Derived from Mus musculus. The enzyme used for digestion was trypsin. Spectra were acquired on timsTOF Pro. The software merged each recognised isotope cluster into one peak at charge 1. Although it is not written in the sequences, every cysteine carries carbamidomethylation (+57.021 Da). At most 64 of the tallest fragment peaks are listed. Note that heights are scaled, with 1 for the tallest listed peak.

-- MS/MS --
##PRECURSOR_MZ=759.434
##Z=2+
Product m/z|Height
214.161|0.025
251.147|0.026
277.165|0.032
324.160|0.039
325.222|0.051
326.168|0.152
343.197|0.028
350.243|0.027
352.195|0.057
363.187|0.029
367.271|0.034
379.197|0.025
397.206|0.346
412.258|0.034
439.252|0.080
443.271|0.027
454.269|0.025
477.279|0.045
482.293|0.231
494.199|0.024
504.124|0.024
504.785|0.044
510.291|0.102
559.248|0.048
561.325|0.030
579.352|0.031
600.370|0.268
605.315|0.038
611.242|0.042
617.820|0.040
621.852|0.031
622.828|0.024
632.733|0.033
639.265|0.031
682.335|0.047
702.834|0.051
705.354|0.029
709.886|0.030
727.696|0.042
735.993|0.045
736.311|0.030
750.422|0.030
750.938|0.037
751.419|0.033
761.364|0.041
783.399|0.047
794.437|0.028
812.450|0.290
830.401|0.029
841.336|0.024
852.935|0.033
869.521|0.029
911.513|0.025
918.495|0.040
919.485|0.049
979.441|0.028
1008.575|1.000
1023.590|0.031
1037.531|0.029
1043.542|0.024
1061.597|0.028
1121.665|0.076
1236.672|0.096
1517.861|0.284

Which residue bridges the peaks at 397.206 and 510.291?
The spacing of 113.085 matches leucine or isoleucine (L/I), whose residue mass is 113.084.

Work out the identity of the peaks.
y5 (600.370); y7 +PD (812.450); y8 +V (911.513); y9 +P (1008.575); y9 2+ (504.785); y10 +I (1121.665); y10 2+ (561.325); y11 +D (1236.672); b4 (397.206); b5 +I (510.291); b9 (918.495); b12 2+ +PVK (621.852); y7-H2O (794.437); b4-H2O (379.197); a5 (482.293); precursor-H2O 2+ (750.422); precursor (1517.861); internal-PVK (325.222); internal-PLD (326.168); internal-PLDI (439.252)

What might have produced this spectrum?
APLDIPVPDPVKEK
Confidence in the match: secure, 99%

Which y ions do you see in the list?
y5, y7, y8, y9, y10 and y11.

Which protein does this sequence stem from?
Proteasome activator complex subunit 1 (Psme1, P97371), residues 59 to 72.

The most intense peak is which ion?
At m/z 1008.575 the ion is y9, which denotes the last 9 residues (PVPDPVKEK), charge 1+.

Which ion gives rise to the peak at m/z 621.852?
That peak, m/z 621.852, is b12 2+: the first 12 residues (APLDIPVPDPVK), charge 2+.